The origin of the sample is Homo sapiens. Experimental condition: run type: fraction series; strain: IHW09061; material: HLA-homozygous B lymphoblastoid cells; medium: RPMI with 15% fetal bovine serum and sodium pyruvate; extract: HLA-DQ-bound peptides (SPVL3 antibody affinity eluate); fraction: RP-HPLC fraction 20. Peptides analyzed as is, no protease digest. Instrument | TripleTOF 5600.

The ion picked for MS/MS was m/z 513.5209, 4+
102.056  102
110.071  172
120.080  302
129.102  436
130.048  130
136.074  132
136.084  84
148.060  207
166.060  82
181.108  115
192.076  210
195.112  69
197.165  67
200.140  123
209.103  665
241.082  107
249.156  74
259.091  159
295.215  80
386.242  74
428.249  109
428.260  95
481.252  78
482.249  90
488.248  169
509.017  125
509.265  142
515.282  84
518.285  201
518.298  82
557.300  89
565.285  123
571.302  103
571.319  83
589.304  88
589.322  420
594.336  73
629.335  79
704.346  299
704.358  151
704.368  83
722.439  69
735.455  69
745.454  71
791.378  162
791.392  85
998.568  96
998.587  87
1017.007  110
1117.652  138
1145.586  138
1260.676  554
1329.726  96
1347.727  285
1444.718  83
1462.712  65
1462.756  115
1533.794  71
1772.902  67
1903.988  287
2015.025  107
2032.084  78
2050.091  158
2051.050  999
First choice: AHSGKIKIYFDSDAKIEE - confident, 99%
Modified residues: none; Calculated mass: 2050.0371 Da; Precursor error: +8.5 ppm; Matched intensity: 65%; Protein: Mucolipin-2 (MCOLN2, Q8IZK6); Precursor neutral mass: 2050.054 Da
Labelled peaks: 102.056 (imm E), 110.071 (imm H), 120.080 (imm F), 130.048 (y1-H2O), 136.074 (imm Y), 148.060 (y1), 181.108 (a2), 200.140 (AK internal), 209.103 (b2), 259.091 (y2-H2O), 386.242 (SGKI internal), 428.249 (DAKI internal), 481.252 (b5), 488.248 (b13+++), 509.017 (precursor-H2O++++), 509.265 (precursor-NH3++++), 518.285 (y4), 571.302 (y5-H2O), 589.322 (y5), 594.336 (b6), 704.346 (y6), 722.439 (b7), 791.378 (y7), 998.587 (b9), 1260.676 (b11), 1347.727 (b12), 1444.718 (b13-H2O), 1462.712 (b13), 1533.794 (b14), 1903.988 (b17), 2051.050 (precursor)